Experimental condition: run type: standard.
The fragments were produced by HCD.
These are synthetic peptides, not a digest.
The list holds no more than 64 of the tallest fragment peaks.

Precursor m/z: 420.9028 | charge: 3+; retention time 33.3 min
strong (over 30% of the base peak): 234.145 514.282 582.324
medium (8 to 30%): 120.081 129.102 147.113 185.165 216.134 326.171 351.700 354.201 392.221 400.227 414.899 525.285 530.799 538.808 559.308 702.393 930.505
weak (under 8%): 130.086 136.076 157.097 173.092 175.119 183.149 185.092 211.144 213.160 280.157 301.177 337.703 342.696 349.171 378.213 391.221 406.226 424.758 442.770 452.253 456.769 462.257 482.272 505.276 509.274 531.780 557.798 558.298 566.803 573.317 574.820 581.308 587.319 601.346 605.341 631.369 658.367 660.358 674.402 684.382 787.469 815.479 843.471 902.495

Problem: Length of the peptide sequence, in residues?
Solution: The peptide has 11 residues.

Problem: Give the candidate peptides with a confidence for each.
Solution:
* PSFRLTPIDSK	confident, 99%

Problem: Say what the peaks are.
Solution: y10^2 582.324, y2 234.145, b9^2 514.282, b6 702.393, y9^2 538.808, y5 559.308, b6^2 351.700, int PID 326.171, y1-H2O 129.102, immonium F 120.081, y1 147.113, b7^2 400.227, parent-H2O^3 414.899, y2-H2O 216.134, y10-H2O^2 573.317, y3 349.171, a2 157.097, y5^2 280.157, b2 185.092, b6-H2O^2 342.696, y1-NH3 130.086, b7-H2O^2 391.221, int PI-CO 183.149, b8^2 456.769, y4 462.257, b6-H2O 684.382, int PI 211.144, b9-H2O^2 505.276, a6 674.402, b5 601.346, b5^2 301.177, b10^2 iso1 558.298, b10^2 557.798, y6 660.358

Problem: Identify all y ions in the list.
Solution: y1, y2, y3, y4, y5, y6, y9 and y10.

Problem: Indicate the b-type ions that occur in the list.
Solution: b2, b5, b6, b7, b8, b9 and b10.

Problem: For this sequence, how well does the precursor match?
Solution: Calculation gives m/z 420.9031, hence an error of -0.6 ppm.

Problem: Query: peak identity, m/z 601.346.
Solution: The peak at m/z 601.346 is the ion b5, which here means the first 5 residues (PSFRL), charge 1+.